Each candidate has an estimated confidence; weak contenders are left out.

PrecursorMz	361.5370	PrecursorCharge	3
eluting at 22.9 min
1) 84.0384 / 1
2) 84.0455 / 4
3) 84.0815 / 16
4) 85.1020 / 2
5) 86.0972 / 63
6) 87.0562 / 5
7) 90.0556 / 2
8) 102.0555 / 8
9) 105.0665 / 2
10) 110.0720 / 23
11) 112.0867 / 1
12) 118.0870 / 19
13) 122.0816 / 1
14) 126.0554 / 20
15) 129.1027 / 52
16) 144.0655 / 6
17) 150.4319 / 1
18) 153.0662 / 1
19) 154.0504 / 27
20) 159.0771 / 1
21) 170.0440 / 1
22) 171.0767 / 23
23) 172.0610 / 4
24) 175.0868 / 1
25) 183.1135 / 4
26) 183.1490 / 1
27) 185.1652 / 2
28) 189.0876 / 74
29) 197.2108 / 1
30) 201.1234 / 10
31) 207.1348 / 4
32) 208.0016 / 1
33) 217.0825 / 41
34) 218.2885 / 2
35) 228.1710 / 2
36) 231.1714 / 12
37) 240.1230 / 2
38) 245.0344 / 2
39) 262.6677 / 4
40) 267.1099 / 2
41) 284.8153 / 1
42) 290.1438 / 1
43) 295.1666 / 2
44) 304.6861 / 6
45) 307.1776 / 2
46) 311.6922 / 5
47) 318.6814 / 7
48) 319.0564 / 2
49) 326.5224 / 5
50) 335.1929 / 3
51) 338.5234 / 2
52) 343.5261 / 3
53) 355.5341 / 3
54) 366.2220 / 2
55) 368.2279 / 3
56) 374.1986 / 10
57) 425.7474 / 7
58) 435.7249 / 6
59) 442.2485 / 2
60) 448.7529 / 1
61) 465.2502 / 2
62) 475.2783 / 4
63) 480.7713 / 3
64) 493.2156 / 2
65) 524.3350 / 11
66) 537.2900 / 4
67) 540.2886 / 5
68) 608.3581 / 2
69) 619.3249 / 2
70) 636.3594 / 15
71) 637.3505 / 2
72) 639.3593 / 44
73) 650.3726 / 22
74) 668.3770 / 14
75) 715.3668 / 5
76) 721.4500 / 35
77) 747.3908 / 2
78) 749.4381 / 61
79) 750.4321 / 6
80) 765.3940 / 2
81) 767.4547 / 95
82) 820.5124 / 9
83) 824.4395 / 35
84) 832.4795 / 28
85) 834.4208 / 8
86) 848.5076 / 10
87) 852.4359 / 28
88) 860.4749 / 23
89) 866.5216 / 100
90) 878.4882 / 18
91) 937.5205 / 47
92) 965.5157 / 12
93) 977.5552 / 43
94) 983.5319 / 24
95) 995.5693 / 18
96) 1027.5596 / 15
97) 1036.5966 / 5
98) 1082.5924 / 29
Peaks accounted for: y1 118.0870; y2 231.1714; y3 368.2279; y4 524.3350; y4++ 262.6677; y5 639.3593; y6 767.4547; y7 866.5216; y8 995.5693; b2 217.0825; b6 715.3668; b7 852.4359; b8 965.5157; y6-H2O 749.4381; y6-NH3 750.4321; y7-H2O 848.5076; y8-H2O 977.5552; b7-H2O 834.4208; a2 189.0876; a7 824.4395; a8 937.5205; precursor-H2O+++ 355.5341; precursor 1082.5924; VK internal 228.1710; KDRH internal 537.2900; imm(E-H2O) 84.0455; imm(K-NH3) 84.0815; imm(L/I) 86.0972; imm(E) 102.0555; imm(H) 110.0720; imm(R-NH3) 112.0867
ID: SEVKDRHLV
Est. probability: 99%
PTMs: none
Calculated monoisotopic mass: 1081.5880 Da
Precursor error: +1.1 ppm
Intensity explained: 63%
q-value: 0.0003
Protein match: Glycerol-3-phosphate acyltransferase 4 (GPAT4, Q86UL3)
Protein positions: 293-301
Species: Homo sapiens
Residues whose order the peaks leave open: none

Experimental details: Origin (species): Homo sapiens. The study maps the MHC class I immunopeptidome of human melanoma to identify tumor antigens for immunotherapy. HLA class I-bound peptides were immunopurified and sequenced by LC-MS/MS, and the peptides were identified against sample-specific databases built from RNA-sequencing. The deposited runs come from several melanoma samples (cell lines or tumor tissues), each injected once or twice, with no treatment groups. Recorded for this sample: extract: MHC class I immunoprecipitated peptides. No protease was added before measurement. Source instrument: orbitrap.